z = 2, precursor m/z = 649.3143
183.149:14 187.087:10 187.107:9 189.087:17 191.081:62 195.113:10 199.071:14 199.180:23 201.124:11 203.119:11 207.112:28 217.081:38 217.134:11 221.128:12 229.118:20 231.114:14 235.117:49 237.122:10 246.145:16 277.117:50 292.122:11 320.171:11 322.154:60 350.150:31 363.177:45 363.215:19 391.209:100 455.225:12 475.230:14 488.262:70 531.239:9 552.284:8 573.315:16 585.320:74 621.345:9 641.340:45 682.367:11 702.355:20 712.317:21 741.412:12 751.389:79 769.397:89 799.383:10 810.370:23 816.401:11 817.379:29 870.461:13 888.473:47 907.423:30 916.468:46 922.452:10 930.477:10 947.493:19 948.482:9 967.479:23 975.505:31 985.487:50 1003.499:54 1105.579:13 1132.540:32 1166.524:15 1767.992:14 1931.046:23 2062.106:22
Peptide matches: {"RYAPPPSFSEF": 0.99}
Formula: C62H84N14O17; Precursor mass error: +0.1 ppm; Matched intensity: 52%; Bond coverage: 9 of 10; Protein: Zinc finger CCCH domain-containing protein 7A (ZC3H7A, Q8IWR0); Species: Homo sapiens; Residues whose order the peaks leave open: R1-Y2
Interpreted peaks:
183.149 14 ?
187.087 10 ?
187.107 9 ?
189.087 17 internal SE-28
191.081 62 ?
195.113 10 internal PP
199.071 14 internal SE-18
199.180 23 ?
201.124 11 ?
203.119 11 ?
207.112 28 ?
217.081 38 internal SE
217.134 11 ?
221.128 12 ?
229.118 20 ?
231.114 14 ?
235.117 49 ?
237.122 10 ?
246.145 16 ?
277.117 50 y2-18
292.122 11 ?
320.171 11 b2
322.154 60 ?
350.150 31 ?
363.177 45 ?
363.215 19 a3
391.209 100 b3
455.225 12 ?
475.230 14 ?
488.262 70 b4
531.239 9 ?
552.284 8 ?
573.315 16 ?
585.320 74 b5
621.345 9 ?
641.340 45 ?
682.367 11 b6
702.355 20 ?
712.317 21 ?
741.412 12 ?
751.389 79 b7-18
769.397 89 b7
799.383 10 ?
810.370 23 y7
816.401 11 ?
817.379 29 ?
870.461 13 ?
888.473 47 a8
907.423 30 y8
916.468 46 b8
922.452 10 ?
930.477 10 ?
947.493 19 ?
948.482 9 ?
967.479 23 ?
975.505 31 a9
985.487 50 b9-18
1003.499 54 b9
1105.579 13 ?
1132.540 32 b10
1166.524 15 ?
1767.992 14 ?
1931.046 23 ?
2062.106 22 ?

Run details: Sample: Homo sapiens. The peptides were measured without protease digestion. Data were collected on Q Exactive.